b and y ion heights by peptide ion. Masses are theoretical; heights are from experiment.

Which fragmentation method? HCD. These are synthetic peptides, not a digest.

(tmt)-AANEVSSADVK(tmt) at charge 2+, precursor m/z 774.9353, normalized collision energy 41
* 301.207 = 639 b1
* 372.244 = 300 b2
* 376.276 = 829 y1
* 475.344 = 999 y2
* 486.287 = 569 b3
* 590.371 = 180 y3
* 615.330 = 979 b4
* 714.398 = 410 b5
* 748.440 = 140 y5
* 801.430 = 220 b6
* 835.472 = 250 y6
* 888.462 = 130 b7
* 934.541 = 90 y7
* 959.500 = 130 b8
* 1074.526 = 420 b9
* 1173.595 = 80 b10
* 1177.626 = 70 y9

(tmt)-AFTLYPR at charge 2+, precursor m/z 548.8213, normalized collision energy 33
* 175.119 = 30 y1
* 301.207 = 10 b1
* 548.319 = 290 y4
* 549.323 = 999 b3
* 662.407 = 40 b4
* 796.435 = 10 y6
* 825.471 = 30 b5

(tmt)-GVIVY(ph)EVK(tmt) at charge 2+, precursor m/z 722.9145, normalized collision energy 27
* 287.192 = 150 b1
* 376.276 = 649 y1
* 386.260 = 999 b2
* 475.344 = 250 y2
* 499.344 = 539 b3
* 598.413 = 270 b4
* 604.387 = 100 y3
* 841.442 = 50 b5
* 847.416 = 170 y4
* 946.485 = 280 y5
* 970.485 = 110 b6
* 1059.569 = 370 y6
* 1069.553 = 230 b7
* 1158.637 = 40 y7

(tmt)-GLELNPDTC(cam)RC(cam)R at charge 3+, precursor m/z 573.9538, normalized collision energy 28
* 376.668 = 999 y5^2
* 529.318 = 200 b3
* 596.271 = 200 y9^2
* 968.525 = 200 b7

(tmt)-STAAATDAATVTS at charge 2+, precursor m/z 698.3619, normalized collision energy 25
* 207.098 = 646 y2
* 306.166 = 176 y3
* 407.214 = 117 y4
* 560.324 = 235 b4
* 631.361 = 588 b5
* 732.409 = 294 b6
* 847.436 = 646 b7
* 918.473 = 353 b8
* 989.510 = 999 b9
* 1090.558 = 470 b10

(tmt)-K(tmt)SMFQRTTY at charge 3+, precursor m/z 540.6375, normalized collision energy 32
* 182.081 = 210 y1
* 283.129 = 130 y2
* 294.218 = 150 b1^2
* 337.734 = 110 b2^2
* 403.254 = 280 b3^2
* 476.788 = 240 b4^2
* 540.817 = 999 b5^2
* 668.336 = 70 y5
* 815.405 = 160 y6
* 946.445 = 70 y7
* 1033.477 = 230 y8

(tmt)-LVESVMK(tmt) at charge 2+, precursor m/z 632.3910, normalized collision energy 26
* 343.254 = 969 b1
* 376.276 = 450 y1
* 442.323 = 709 b2
* 507.316 = 549 y2
* 571.365 = 769 b3
* 606.385 = 200 y3
* 658.397 = 250 b4
* 693.417 = 759 y4
* 757.466 = 430 b5
* 822.459 = 839 y5
* 888.506 = 300 b6
* 921.528 = 999 y6

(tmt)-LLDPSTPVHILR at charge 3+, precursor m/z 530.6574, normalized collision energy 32
* 175.119 = 70 y1
* 269.677 = 190 y4^2
* 288.203 = 50 y2
* 319.211 = 30 y5^2
* 343.254 = 80 b1
* 367.737 = 320 y6^2
* 401.287 = 110 y3
* 418.261 = 70 y7^2
* 456.338 = 90 b2
* 510.303 = 100 y9^2
* 538.346 = 310 y4
* 571.365 = 999 b3
* 637.414 = 110 y5
* 668.418 = 30 b4
* 734.467 = 669 y6
* 755.450 = 160 b5
* 835.515 = 80 y7
* 856.498 = 130 b6
* 922.547 = 50 y8
* 1019.600 = 10 y9
* 1052.619 = 20 b8

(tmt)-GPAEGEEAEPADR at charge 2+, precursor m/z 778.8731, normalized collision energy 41
* 175.119 = 979 y1
* 287.192 = 320 b1
* 290.146 = 70 y2
* 361.183 = 20 y3
* 384.244 = 40 b2
* 455.282 = 170 b3
* 458.236 = 999 y4
* 584.324 = 280 b4
* 587.278 = 40 y5
* 641.346 = 130 b5
* 658.315 = 200 y6
* 770.388 = 260 b6
* 787.358 = 110 y7
* 899.431 = 320 b7
* 916.401 = 30 y8
* 970.468 = 180 b8
* 973.422 = 190 y9
* 1099.510 = 190 b9
* 1102.465 = 50 y10
* 1173.502 = 40 y11
* 1270.555 = 80 y12
* 1382.627 = 70 b12

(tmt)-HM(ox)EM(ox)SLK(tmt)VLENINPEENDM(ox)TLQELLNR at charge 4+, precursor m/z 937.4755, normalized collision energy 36
* 175.119 = 325 y1
* 257.636 = 12 b2^2
* 289.162 = 481 y2
* 322.157 = 96 b3^2
* 367.229 = 229 b1
* 395.675 = 108 b4^2
* 402.246 = 505 y3
* 439.191 = 96 b5^2
* 449.910 = 337 b7^3
* 482.933 = 445 b8^3
* 495.733 = 24 b6^2
* 514.265 = 48 b2
* 515.330 = 530 y4
* 520.628 = 108 b9^3
* 563.642 = 193 b10^3
* 567.303 = 12 y9^2
* 601.656 = 217 b11^3
* 639.351 = 120 b12^3
* 643.307 = 48 b3
* 644.373 = 602 y5
* 674.362 = 301 b7^2
* 677.365 = 60 b13^3
* 709.716 = 12 b14^3
* 723.896 = 373 b8^2
* 772.431 = 879 y6
* 780.438 = 241 b9^2
* 844.959 = 313 b10^2
* 859.407 = 108 y14^2
* 885.515 = 578 y7
* 901.981 = 722 b11^2
* 958.523 = 385 b12^2
* 986.563 = 518 y8
* 990.459 = 24 b6
* 1015.544 = 999 b13^2
* 1128.592 = 84 b15^2
* 1133.598 = 156 y9
* 1193.113 = 48 b16^2
* 1248.625 = 96 y10
* 1250.135 = 36 b17^2
* 1307.648 = 24 b18^2
* 1362.668 = 169 y11
* 1491.711 = 108 y12
* 1620.753 = 24 y13
* 1717.806 = 60 y14